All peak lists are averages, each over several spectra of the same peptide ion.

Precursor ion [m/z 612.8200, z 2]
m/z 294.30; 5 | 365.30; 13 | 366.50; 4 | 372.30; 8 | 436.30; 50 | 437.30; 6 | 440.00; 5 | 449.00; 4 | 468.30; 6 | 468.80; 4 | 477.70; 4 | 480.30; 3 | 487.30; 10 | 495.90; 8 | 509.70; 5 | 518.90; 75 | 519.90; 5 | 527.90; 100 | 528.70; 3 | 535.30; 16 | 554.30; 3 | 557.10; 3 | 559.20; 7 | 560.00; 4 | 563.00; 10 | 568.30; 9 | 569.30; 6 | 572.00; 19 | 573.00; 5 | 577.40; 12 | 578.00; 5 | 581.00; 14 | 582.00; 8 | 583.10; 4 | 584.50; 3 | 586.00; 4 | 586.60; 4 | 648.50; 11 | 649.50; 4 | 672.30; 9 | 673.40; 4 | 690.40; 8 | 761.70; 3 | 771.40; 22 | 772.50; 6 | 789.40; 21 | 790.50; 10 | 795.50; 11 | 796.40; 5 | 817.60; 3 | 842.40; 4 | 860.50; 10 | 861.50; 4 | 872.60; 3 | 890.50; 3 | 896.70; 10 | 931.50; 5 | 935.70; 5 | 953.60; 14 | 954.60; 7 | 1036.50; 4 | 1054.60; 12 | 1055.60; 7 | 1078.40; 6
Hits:
1. AVTGTM(+15.99)LVAAM(+15.99)K [99%]
Theoretical neutral mass: 1223.6254 Da; Cleavages seen: 9 of 11; Protein: Argininosuccinate synthase (argG, P0A6E4); Residues: 108-119; Species: Escherichia coli; Stretches of unproven order: A1-V2, M11-K12
Peak labels:
m/z 294.30; 5 (y_2) | 365.30; 13 (y_3) | 366.50; 4 (?) | 372.30; 8 (?) | 436.30; 50 (y_4) | 437.30; 6 (y_4 13C) | 440.00; 5 (?) | 449.00; 4 (?) | 468.30; 6 (?) | 468.80; 4 (?) | 477.70; 4 (?) | 480.30; 3 (?) | 487.30; 10 (?) | 495.90; 8 (?) | 509.70; 5 (?) | 518.90; 75 (y_10-H2O++) | 519.90; 5 (?) | 527.90; 100 (y_10++) | 528.70; 3 (?) | 535.30; 16 (y_5) | 554.30; 3 (?) | 557.10; 3 (?) | 559.20; 7 (?) | 560.00; 4 (?) | 563.00; 10 (?) | 568.30; 9 (?) | 569.30; 6 (?) | 572.00; 19 (?) | 573.00; 5 (?) | 577.40; 12 (b_6 or y_11++) | 578.00; 5 (?) | 581.00; 14 (?) | 582.00; 8 (?) | 583.10; 4 (?) | 584.50; 3 (?) | 586.00; 4 (?) | 586.60; 4 (?) | 648.50; 11 (y_6) | 649.50; 4 (y_6 13C) | 672.30; 9 (?) | 673.40; 4 (?) | 690.40; 8 (b_7) | 761.70; 3 (?) | 771.40; 22 (b_8-H2O) | 772.50; 6 (b_8-H2O 13C) | 789.40; 21 (b_8) | 790.50; 10 (b_8 13C) | 795.50; 11 (y_7) | 796.40; 5 (y_7 13C) | 817.60; 3 (?) | 842.40; 4 (?) | 860.50; 10 (b_9) | 861.50; 4 (b_9 13C) | 872.60; 3 (?) | 890.50; 3 (?) | 896.70; 10 (y_8) | 931.50; 5 (b_10) | 935.70; 5 (?) | 953.60; 14 (y_9) | 954.60; 7 (y_9 13C) | 1036.50; 4 (y_10-H2O) | 1054.60; 12 (y_10) | 1055.60; 7 (y_10 13C) | 1078.40; 6 (?)

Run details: Biological source: Escherichia coli. The fragmentation method was CID. Fragment masses are of low resolution, good to about 0.5 m/z.